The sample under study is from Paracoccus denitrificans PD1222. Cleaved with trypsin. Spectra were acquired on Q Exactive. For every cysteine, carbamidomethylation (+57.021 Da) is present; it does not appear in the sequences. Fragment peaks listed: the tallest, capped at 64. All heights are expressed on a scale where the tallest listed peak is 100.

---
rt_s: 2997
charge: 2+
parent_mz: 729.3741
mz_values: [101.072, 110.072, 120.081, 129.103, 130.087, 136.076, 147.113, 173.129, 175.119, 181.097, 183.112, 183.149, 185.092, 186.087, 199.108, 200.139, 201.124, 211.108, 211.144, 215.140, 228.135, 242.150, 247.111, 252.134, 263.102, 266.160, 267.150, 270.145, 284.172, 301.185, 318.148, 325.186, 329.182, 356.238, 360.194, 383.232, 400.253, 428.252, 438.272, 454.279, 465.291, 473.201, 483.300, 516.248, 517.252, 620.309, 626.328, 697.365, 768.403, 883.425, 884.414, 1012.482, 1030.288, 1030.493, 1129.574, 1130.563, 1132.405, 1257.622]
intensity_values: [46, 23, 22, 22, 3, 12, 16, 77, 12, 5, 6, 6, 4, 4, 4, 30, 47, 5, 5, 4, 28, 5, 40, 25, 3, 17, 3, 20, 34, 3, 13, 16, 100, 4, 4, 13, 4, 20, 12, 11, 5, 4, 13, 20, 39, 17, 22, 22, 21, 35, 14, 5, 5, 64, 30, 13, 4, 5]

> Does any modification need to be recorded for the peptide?
Modifications to report: none.

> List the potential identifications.
SIQVFDAAGDAVHK
Est. probability: 99%

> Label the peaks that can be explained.
101.072 is immonium Q; 110.072 is immonium H; 120.081 is immonium F; 129.103 is y1-H2O; 130.087 is y1-NH3; 147.113 is y1; 173.129 is a2; 183.112 is b2-H2O; 200.139 is int. QV-CO; 201.124 is b2; 228.135 is int. QV; 242.150 is int. IQ; 263.102 is int. FD; 266.160 is y2-H2O; 267.150 is y2-NH3; 284.172 is y2; 301.185 is a3; 329.182 is b3; 428.252 is b4; 454.279 is y4; 620.309 is y12-H2O^2+; 626.328 is y6; 697.365 is y7; 768.403 is y8; 883.425 is y9; 1012.482 is y10-H2O; 1030.493 is y10; 1129.574 is y11; 1257.622 is y12

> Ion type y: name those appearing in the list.
y1, y2, y4, y6, y7, y8, y9, y10, y11 and y12.

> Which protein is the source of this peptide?
Hemin-degrading family protein (Pden_4202, A1B9S2), residues 123 to 136.

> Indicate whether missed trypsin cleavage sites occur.
No, none.